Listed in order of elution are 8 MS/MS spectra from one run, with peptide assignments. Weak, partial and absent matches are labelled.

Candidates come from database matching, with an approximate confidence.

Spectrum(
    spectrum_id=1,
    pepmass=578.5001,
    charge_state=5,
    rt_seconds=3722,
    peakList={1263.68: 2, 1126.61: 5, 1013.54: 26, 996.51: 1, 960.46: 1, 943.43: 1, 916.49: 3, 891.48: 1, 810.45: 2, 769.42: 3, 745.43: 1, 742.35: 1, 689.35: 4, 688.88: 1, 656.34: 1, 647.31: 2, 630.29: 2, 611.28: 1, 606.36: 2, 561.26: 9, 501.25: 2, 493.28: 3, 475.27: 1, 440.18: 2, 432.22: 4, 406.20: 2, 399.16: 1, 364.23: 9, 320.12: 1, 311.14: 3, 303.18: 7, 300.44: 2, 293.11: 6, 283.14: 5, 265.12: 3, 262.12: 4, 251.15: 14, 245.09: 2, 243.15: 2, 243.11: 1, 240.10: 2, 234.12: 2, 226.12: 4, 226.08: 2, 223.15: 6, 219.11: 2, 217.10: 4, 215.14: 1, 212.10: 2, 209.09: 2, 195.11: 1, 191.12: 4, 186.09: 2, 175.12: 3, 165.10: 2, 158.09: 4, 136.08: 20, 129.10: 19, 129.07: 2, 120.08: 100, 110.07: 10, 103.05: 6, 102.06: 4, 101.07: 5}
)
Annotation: 101.07: imm Q; 102.06: imm E; 110.07: imm H; 120.08: imm F; 136.08: imm Y; 158.09: y1-NH3+; 175.12: y1+; 186.09: internal NA; 191.12: internal AF-CO; 212.10: internal PN; 219.11: internal AF; 223.15: internal LH-CO; 234.12: a2+; 243.11: internal QN; 243.15: internal NK; 245.09: b2-NH3+; 251.15: internal LH; 262.12: b2+; 265.12: internal YE-CO; 283.14: internal FY-CO; 293.11: internal YE; 303.18: y2+; 311.14: internal FY; 364.23: internal ILH; 406.20: internal YEI; 432.22: y3+; 440.18: internal FYE; 493.28: internal EILH; 501.25: b4-H2O+; 561.26: y4+; 630.29: b5-NH3+; 647.31: b5+; 688.88: y11++; 689.35: y5+; 745.43: y12++; 891.48: y14++; 916.49: y7+; 943.43: b8-NH3+; 960.46: b8+; 996.51: y8-NH3+; 1013.54: y8+; 1126.61: y9+; 1263.68: y10+
Possible peptides:
  FNKEQQNAFYEILHLPNLKEEQR | more likely than not, 75%

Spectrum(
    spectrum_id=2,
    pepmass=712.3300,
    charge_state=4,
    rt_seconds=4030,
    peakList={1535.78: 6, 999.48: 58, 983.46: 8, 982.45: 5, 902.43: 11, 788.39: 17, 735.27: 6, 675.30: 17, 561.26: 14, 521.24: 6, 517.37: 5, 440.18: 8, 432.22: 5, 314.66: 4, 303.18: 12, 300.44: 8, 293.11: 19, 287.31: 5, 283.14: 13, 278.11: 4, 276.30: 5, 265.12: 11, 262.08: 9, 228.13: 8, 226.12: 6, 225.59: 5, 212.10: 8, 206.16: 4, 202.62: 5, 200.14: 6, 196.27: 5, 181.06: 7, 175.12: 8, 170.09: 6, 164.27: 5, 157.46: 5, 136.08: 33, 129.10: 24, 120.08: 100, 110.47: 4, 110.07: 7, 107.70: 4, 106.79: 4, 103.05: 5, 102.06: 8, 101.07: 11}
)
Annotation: 101.07: imm Q; 102.06: imm E; 120.08: imm F; 136.08: imm Y; 175.12: y1+; 200.14: internal LN-CO; 212.10: internal PN; 228.13: internal LN; 262.08: internal NM(+15.99); 265.12: internal YE-CO; 293.11: internal YE; 303.18: y2+; 432.22: y3+; 440.18: internal FYE; 561.26: y4+; 675.30: y5+; 788.39: y6+; 902.43: y7+; 982.45: y8-NH3+; 983.46: y8-NH3+ isotope; 999.48: y8+
Possible peptides:
  FN(+0.98)KDQQSAFYEILNM(+15.99)PNLNEEQR picked at isotope +1 | less likely, 30%
  FNKDQQSAFYEILN(+0.98)M(+15.99)PNLNEEQR picked at isotope +1 | less likely, 15%
  FN(+0.98)KDQQSAFYEILN(+0.98)M(+15.99)PNLNEEQR | less likely, 15%
  FN(+0.98)KDQQ(+0.98)SAFYEILNM(+15.99)PNLNEEQR | less likely, 10%

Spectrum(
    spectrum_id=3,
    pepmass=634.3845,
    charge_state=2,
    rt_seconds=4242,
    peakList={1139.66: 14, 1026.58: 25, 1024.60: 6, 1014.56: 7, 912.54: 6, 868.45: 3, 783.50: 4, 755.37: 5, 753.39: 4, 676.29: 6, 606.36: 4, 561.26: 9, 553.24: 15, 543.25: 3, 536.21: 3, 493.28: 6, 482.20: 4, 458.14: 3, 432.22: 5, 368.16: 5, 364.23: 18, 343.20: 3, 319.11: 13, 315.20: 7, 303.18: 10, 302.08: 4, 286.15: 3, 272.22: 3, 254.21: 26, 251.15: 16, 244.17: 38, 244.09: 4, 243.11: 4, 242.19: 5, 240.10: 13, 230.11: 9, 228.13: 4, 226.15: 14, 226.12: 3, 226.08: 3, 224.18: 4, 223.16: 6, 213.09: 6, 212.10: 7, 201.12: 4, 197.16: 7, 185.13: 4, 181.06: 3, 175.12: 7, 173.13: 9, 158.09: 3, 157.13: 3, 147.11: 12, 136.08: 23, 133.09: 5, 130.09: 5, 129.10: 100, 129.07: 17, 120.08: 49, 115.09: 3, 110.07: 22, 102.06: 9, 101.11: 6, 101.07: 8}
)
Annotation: 101.11: a1+; 129.10: y1-H2O+; 130.09: y1-NH3+; 147.11: y1+; 224.18: b2-H2O+; 226.15: y2-H2O+; 242.19: b2+; 244.17: y2+; 315.20: y3+; 1024.60: b9+; 1026.58: y9+; 1139.66: y10+
Possible peptides:
  KLVN(+0.98)RLQ(+0.98)VAPK | highly likely, 90%

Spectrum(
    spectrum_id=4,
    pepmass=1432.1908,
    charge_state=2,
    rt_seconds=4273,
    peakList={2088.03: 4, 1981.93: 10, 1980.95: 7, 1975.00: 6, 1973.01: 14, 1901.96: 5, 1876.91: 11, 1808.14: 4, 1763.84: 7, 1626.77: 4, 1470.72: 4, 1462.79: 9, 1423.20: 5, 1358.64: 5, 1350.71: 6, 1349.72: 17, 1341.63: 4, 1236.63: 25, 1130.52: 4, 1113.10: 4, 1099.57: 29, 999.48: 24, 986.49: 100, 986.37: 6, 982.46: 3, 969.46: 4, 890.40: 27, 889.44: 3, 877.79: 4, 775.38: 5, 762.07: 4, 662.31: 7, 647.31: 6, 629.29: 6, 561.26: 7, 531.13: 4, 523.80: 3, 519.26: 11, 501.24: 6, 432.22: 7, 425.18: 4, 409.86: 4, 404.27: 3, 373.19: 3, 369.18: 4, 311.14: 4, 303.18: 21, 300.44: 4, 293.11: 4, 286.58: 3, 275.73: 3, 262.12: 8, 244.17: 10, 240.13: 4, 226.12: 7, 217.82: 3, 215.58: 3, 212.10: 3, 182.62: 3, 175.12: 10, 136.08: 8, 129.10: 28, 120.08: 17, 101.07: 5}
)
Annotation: 101.07: imm Q; 120.08: imm F; 136.08: imm Y; 175.12: y1+; 212.10: internal PN; 262.12: b2+; 293.11: internal YE; 303.18: y2+; 311.14: internal FY; 373.19: b3-NH3+; 432.22: y3+; 501.24: b4-H2O+; 519.26: b4+; 561.26: y4+; 647.31: b5+; 662.31: y5+; 775.38: b6+; 889.44: y7+; 890.40: b7+; 969.46: y8-NH3+; 986.49: y8+; 1099.57: y9+; 1236.63: y10+; 1349.72: y11+; 1423.20: parent-NH3++; 1462.79: y12+; 1626.77: b13+; 1763.84: b14+; 1876.91: b15+; 1901.96: y15+; 1973.01: y16+; 2088.03: b17+
Possible peptides:
  FNKEQQN(+0.98)AFYEILHLPNLTEEQR picked at isotope +1 | highly likely, 90%

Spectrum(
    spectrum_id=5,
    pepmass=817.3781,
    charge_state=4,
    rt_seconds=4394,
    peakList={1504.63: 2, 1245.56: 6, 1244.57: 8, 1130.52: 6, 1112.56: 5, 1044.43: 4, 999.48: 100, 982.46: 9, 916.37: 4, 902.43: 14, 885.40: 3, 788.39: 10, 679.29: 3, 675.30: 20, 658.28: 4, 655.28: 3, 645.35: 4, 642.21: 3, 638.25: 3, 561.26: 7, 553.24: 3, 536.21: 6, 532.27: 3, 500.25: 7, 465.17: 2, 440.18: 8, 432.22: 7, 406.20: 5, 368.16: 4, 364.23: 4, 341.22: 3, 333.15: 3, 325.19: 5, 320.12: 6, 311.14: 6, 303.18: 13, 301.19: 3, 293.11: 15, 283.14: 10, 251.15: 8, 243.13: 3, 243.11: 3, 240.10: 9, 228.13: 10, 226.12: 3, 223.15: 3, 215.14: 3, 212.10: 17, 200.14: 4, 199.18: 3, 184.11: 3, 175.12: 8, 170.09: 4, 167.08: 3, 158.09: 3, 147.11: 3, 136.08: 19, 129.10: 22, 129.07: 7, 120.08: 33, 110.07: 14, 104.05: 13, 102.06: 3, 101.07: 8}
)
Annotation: 101.07: imm Q; 102.06: imm E; 104.05: imm M; 120.08: imm F; 136.08: imm Y; 158.09: y1-NH3+; 175.12: y1+; 184.11: internal PN-CO; 200.14: internal LN-CO; 212.10: internal PN; 215.14: internal EI-CO; 228.13: internal LN; 243.11: internal QN; 243.13: internal EI; 283.14: internal FY-CO; 293.11: internal YE; 303.18: y2+; 311.14: internal FY; 325.19: internal PNL; 333.15: internal NAF; 341.22: internal ILN; 406.20: internal YEI; 432.22: y3+; 440.18: internal FYE; 500.25: y8++; 561.26: y4+; 642.21: b6-NH3+; 658.28: y5-NH3+; 675.30: y5+; 679.29: b12++; 788.39: y6+; 885.40: y7-NH3+; 902.43: y7+; 916.37: b8+; 982.46: y8-NH3+; 999.48: y8+; 1044.43: b9+; 1130.52: y9+; 1244.57: y10+; 1504.63: b13+
Possible peptides:
  ADNN(-17.03)FNKEQQNAFYEILNMPNLNEEQR | less likely, 25%
  ADNNFN(-17.03)KEQQNAFYEILNMPNLNEEQR | less likely, 25%
  ADN(-17.03)NFNKEQQNAFYEILNMPNLNEEQR | less likely, 20%
Localization is not certain.

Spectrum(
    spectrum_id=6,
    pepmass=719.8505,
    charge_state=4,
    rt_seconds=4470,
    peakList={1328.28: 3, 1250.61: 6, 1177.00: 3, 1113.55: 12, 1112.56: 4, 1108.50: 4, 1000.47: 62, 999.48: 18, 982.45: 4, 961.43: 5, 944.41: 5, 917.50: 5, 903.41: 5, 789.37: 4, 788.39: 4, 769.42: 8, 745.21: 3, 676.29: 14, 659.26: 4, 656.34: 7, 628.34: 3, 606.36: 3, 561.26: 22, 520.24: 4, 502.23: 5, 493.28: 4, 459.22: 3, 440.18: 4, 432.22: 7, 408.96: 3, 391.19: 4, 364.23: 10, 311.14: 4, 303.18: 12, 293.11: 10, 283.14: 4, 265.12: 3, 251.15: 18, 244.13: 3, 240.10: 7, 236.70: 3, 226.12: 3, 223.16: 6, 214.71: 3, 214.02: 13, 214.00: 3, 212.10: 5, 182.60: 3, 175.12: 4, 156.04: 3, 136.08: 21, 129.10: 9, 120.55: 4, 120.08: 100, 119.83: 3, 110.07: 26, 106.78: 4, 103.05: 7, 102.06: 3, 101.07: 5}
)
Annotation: 101.07: imm Q; 102.06: imm E; 110.07: imm H; 120.08: imm F; 136.08: imm Y; 175.12: y1+; 212.10: internal PN; 223.16: internal LH-CO; 244.13: internal N(+0.98)K; 251.15: internal LH; 265.12: internal YE-CO; 283.14: internal FY-CO; 293.11: internal YE; 303.18: y2+; 311.14: internal FY; 364.23: internal ILH; 391.19: b3+; 432.22: y3+; 440.18: internal FYE; 493.28: internal EILH; 502.23: b4-H2O+; 520.24: b4+; 561.26: y4+; 659.26: y5-NH3+; 676.29: y5+; 789.37: y6+; 903.41: y7+; 944.41: b8-NH3+; 961.43: b8+; 982.45: y8-H2O+; 1000.47: y8+; 1108.50: b9+; 1113.55: y9+; 1250.61: y10+
Possible peptides:
  FN(+0.98)KEQQNAFYEILHLPNLN(+0.98)EEQR | highly likely, 95%

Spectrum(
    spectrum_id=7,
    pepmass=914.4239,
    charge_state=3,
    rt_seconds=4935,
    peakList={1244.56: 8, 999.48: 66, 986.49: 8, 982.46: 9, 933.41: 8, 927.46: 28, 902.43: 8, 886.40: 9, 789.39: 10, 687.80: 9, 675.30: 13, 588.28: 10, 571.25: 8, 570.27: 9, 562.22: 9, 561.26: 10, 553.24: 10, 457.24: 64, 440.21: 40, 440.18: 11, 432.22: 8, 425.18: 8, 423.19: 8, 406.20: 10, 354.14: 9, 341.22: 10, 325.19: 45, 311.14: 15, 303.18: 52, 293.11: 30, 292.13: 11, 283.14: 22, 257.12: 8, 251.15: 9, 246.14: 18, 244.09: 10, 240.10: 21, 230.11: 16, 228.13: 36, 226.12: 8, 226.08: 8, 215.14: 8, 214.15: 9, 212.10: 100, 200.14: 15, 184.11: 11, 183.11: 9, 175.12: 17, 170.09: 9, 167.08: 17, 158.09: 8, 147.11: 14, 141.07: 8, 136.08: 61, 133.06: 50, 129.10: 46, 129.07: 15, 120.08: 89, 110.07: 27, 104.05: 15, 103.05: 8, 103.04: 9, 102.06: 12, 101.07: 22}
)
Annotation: 101.07: imm Q; 102.06: imm E; 104.05: imm M; 120.08: imm F; 133.06: y1+; 136.08: imm Y; 228.13: y2-H2O+; 246.14: y2+; 325.19: internal PNL; 341.22: internal ILN; 406.20: internal YEI; 440.18: internal FYE; 440.21: y4-NH3+; 457.24: y4+; 562.22: b5+; 571.25: y5-NH3+; 588.28: y5+; 687.80: b12++; 933.41: b8+
Possible peptides:
  ADNNFNKEQQNAFYEILNMPNLN | highly likely, 90%

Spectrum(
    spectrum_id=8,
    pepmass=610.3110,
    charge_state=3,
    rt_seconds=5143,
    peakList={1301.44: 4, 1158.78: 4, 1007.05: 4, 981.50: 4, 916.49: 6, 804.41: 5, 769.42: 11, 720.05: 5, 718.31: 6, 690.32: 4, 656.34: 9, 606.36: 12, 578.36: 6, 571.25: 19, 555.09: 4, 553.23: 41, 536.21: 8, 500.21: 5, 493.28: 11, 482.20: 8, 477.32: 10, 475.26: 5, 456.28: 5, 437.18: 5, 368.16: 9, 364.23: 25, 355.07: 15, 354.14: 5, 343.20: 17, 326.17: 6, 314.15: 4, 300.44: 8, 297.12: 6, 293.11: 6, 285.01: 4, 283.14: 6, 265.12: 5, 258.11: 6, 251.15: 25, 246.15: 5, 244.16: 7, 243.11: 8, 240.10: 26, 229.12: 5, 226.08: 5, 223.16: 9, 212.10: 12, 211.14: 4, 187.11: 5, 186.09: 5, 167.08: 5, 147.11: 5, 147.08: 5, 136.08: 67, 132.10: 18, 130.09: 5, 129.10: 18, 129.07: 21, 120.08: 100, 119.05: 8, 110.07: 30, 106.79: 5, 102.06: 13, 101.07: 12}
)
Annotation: 101.07: imm Q; 102.06: a1+; 110.07: imm H; 120.08: imm F; 132.10: y1+; 136.08: imm Y; 186.09: internal NA; 211.14: internal LP; 212.10: internal PN; 223.16: internal LH-CO; 229.12: y2-NH3+; 240.10: b2-H2O+; 243.11: internal QN; 246.15: y2+; 251.15: internal LH; 258.11: b2+; 265.12: internal YE-CO; 293.11: internal YE; 314.15: internal QNA; 326.17: y3-NH3+; 343.20: y3+; 364.23: internal ILH; 368.16: b3-H2O+; 456.28: y4+; 477.32: internal ILHL; 482.20: b4-H2O+; 493.28: internal EILH; 500.21: b4+; 553.23: b5-H2O+; 571.25: b5+; 690.32: a6+; 718.31: b6+
Possible peptides:
  EQQNAFYEILHLPNL | almost certain, 99%

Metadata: Origin (species): Mus musculus. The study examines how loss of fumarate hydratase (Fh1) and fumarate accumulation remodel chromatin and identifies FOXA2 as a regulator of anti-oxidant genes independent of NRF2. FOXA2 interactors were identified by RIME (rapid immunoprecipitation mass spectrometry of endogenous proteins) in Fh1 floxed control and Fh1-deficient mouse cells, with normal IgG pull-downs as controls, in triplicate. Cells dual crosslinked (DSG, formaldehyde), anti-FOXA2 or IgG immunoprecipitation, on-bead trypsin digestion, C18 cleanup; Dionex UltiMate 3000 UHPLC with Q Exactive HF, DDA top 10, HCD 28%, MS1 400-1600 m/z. Sample conditions: strain: Fh1fl/fl cell line; material: cells; genotype: wild type (Fh1 floxed); treatment: normal IgG pull-down; time: 48 hours culture; extract: RIME immunoprecipitation, on-bead tryptic digest. Cleavage enzyme: trypsin. The instrument was Q Exactive HF, and the fragmentation method was HCD.